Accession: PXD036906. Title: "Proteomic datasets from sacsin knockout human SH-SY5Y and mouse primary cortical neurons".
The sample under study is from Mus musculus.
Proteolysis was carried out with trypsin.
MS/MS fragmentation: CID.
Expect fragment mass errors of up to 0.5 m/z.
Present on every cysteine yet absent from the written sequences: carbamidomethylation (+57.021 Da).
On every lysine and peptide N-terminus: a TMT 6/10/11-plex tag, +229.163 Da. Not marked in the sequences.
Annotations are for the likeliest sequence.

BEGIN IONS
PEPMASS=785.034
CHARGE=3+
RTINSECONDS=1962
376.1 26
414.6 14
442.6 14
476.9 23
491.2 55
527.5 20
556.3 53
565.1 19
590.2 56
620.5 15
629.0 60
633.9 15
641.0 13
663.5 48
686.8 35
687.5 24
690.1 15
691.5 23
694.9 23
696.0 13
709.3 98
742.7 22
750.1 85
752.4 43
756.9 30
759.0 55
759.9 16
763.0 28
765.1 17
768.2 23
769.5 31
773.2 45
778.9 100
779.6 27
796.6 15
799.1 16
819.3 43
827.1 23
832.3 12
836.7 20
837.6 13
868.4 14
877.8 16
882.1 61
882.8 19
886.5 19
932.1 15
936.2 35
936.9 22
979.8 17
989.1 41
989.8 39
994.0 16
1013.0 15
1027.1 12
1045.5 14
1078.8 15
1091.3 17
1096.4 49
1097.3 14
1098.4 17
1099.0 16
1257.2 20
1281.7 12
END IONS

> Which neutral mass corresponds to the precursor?
That works out to 2352.080 Da: (m/z − 1.00728) × 3.

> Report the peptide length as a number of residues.
The peptide has 16 residues.

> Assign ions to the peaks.
y1 +K 376.1, y2 +D 491.2, y3 +V 590.2, y4 +C 750.1, y5 +W 936.2, y6 +C 1096.4, y8(2+) +GQ 641.0, y12(2+) 832.3, y15(2+) +TQC 1027.1, b4 690.1, b5 +H 827.1, b6(2+) +G 442.6, b9(2+) +STG 565.1, b10 +Q 1257.2, b10(2+) 629.0, b11(2+) +C 709.3, b13(2+) +WC 882.1, b14(2+) +V 932.1, b15(2+) +D 989.1, b9-H2O(2+) 556.3, p-H2O(3+) 778.9, y6 iso1 1097.3

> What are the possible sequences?
ATQCHGSTGQCWCVDK
Certainty: 0.99

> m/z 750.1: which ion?
What appears at m/z 750.1 is y4, namely the last 4 residues (CVDK), charge 1+.

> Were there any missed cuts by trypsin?
Count: 0.